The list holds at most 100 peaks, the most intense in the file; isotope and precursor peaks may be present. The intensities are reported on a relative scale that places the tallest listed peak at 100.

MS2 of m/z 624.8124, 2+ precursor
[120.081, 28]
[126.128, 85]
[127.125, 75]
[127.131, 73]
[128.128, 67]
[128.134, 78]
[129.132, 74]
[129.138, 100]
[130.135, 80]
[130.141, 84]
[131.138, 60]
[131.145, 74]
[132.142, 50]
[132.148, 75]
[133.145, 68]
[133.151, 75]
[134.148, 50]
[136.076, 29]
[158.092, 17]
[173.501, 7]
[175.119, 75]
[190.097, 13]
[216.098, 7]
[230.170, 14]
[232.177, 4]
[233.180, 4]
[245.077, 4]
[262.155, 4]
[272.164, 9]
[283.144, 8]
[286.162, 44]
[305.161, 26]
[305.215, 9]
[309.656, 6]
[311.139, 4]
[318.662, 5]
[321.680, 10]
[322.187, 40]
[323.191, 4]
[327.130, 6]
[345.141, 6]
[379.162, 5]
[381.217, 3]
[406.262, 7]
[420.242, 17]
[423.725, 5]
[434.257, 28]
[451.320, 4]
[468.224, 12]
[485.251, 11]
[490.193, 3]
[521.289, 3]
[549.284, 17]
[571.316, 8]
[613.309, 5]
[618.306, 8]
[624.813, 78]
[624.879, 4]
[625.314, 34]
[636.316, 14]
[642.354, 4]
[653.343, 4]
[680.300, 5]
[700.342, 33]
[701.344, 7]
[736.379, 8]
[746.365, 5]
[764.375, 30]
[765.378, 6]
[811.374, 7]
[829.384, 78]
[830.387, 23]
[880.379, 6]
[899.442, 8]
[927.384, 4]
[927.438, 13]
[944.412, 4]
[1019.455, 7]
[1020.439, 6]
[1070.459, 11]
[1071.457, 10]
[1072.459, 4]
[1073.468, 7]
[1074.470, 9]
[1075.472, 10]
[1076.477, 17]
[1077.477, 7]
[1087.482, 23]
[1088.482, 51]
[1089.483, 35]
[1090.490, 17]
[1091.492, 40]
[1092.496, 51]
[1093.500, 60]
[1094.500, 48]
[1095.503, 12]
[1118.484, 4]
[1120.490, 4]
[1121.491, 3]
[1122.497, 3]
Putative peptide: (tmtpro)-DESQYFR (0.99)
Explained intensity: 74%
Bonds covered: 6 of 6
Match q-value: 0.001
Peak assignments: F immonium = 120.08; reporter ion = 126.13; reporter ion = 127.13; reporter ion = 127.13; reporter ion = 128.13; reporter ion = 128.13; reporter ion = 129.13; reporter ion = 129.14; reporter ion = 130.14; reporter ion = 130.14; reporter ion = 131.14; reporter ion = 131.15; reporter ion = 132.14; reporter ion = 132.15; reporter ion = 133.15; reporter ion = 133.15; reporter ion = 134.15; Y immonium = 136.08; y1-NH3 = 158.09; y1 = 175.12; int. SQ = 216.10; int. YF-CO = 283.14; y2-NH3 = 305.16; whole tag = 305.22; int. YF = 311.14; y2 = 322.19; y2+i = 323.19; int. ESQ-H2O = 327.13; int. ESQ = 345.14; int. SQY = 379.16; b1 = 420.24; y3-NH3 = 468.22; y3 = 485.25; a2 = 521.29; b2 = 549.28; y4 = 613.31; b3-H2O = 618.31; parent(2+) = 624.81; parent(2+)+i = 625.31; b3 = 636.32; y5 = 700.34; y5+i = 701.34; a4 = 736.38; b4-H2O = 746.37; b4 = 764.38; b4+i = 765.38; y6-H2O = 811.37; y6 = 829.38; y6+i = 830.39; a5 = 899.44; b5 = 927.44

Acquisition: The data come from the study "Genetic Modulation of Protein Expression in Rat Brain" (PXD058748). Organism: Rattus norvegicus. The protease here was trypsin. Precursors were fragmented using HCD; instrument: Orbitrap Fusion.